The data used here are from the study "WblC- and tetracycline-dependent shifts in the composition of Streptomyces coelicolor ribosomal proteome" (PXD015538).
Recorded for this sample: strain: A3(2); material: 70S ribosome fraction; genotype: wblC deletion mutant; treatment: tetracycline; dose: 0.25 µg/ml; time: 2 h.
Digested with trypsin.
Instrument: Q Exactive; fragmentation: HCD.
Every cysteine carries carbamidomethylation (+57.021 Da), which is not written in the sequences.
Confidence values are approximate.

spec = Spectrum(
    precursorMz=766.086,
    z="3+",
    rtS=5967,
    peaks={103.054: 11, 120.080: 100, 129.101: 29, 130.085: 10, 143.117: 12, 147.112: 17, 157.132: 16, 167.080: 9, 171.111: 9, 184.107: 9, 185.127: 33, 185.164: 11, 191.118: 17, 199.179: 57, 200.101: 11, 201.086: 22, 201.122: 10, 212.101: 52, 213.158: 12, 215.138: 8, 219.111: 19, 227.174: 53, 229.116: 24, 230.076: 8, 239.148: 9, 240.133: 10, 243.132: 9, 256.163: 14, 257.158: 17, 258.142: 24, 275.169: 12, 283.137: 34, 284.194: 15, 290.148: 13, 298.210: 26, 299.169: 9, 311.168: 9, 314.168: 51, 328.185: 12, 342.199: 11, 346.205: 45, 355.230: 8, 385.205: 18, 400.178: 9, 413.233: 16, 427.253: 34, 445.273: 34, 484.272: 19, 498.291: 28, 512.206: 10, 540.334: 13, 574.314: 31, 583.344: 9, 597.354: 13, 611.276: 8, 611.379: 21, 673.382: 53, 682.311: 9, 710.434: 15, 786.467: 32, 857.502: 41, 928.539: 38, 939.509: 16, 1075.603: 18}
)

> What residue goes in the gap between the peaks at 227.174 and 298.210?
The gap is 71.036, which matches alanine (A), residue mass 71.037.

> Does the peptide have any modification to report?
None.

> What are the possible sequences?
ILAELAVNDPNAFAALVEVAQK [confident]

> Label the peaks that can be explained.
imm(F) 120.080, a2+ 199.179, b2+ 227.174, y6+ 673.382, int(PN) 212.101, int(LAE) 314.168, y3+ 346.205, y8+ 857.502, y9+ 928.539, b4+ 427.253, y4+ 445.273, int(PNA) 283.137, int(LA) 185.127, y7+ 786.467, y5+ 574.314, y1-H2O+ 129.101, b3+ 298.210, y2-NH3+ 258.142, int(VE) 229.116, int(AE) 201.086, int(AF) 219.111, y10+ 1075.603, int(AELA) 385.205, int(AF-CO) 191.118, y2-H2O+ 257.158, y1+ 147.112, b9+ 939.509, int(LA-CO) 157.132, int(ELAV) 413.233, int(LAV) 284.194, b7+ 710.434, int(AAL) 256.163, int(AFA) 290.148, b5+ 540.334, y2+ 275.169, int(LV) 213.158, int(AV-CO) 143.117, int(VEV) 328.185, int(LV-CO) 185.164, int(LVE) 342.199, int(AQ) 200.101, int(VE-CO) 201.122, y1-NH3+ 130.085, int(VAQ) 299.169, int(AVND) 400.178, int(AV) 171.111, int(EL) 243.132, int(PN-CO) 184.107, int(EL-CO) 215.138, int(AALV) 355.230, int(ND) 230.076

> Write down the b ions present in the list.
b2, b3, b4, b5, b7 and b9.

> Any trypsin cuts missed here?
There are none.